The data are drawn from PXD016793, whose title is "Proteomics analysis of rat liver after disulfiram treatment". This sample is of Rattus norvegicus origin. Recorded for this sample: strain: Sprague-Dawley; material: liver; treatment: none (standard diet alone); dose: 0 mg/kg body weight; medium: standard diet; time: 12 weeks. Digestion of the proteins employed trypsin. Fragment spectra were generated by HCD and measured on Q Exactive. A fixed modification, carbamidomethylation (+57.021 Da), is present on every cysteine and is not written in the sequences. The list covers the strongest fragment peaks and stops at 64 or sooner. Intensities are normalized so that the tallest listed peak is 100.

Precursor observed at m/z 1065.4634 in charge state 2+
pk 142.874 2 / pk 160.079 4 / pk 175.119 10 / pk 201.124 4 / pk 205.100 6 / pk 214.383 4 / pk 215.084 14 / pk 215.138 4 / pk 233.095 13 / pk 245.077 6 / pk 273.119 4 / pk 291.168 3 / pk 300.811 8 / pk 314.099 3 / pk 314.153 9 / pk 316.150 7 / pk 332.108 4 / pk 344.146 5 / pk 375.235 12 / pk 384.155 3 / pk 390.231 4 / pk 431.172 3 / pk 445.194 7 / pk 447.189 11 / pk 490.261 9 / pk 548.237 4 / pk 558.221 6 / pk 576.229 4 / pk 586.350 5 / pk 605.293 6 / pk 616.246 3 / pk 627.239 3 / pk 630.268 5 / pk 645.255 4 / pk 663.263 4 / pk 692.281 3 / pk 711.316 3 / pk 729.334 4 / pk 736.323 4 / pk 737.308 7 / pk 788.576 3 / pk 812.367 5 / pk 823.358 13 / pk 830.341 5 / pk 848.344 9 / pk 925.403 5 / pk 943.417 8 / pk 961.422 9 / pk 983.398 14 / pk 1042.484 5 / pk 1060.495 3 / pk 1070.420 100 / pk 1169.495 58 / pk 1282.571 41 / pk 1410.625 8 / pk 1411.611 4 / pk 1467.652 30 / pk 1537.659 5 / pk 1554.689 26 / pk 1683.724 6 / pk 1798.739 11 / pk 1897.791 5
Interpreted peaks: 175.119 = y1, 201.124 = TV internal, 205.100 = a2, 215.084 = b2-H2O, 233.095 = b2, 245.077 = DE internal, 273.119 = SGQ internal, 314.099 = DES-H2O internal, 314.153 = b3-H2O, 316.150 = TVD internal, 332.108 = DES internal, 344.146 = VDE internal, 375.235 = y3, 445.194 = TVDE internal, 447.189 = b4, 490.261 = y4, 548.237 = a5, 558.221 = b5-H2O, 576.229 = b5, 605.293 = y5, 645.255 = b6-H2O, 663.263 = b6, 736.323 = y6, 823.358 = y7, 830.341 = b8-H2O, 848.344 = b8, 943.417 = b9-H2O, 961.422 = b9, 983.398 = y8, 1042.484 = b10-H2O, 1060.495 = b10, 1070.420 = y9, 1169.495 = y10, 1282.571 = y11, 1410.625 = y12, 1467.652 = y13, 1537.659 = y14-NH3, 1554.689 = y14, 1683.724 = y15, 1798.739 = y16, 1897.791 = y17
Candidate: MTVDESGQLVSCSMDDTVR
Match probability: 0.99
Elemental formula: C83H140N24O35S3 | Error: +2.2 ppm | Share of listed intensity explained: 86% | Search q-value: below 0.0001 | Precursor neutral mass: 2128.912 Da | Stretches of unproven order: M1-T2, T17-V18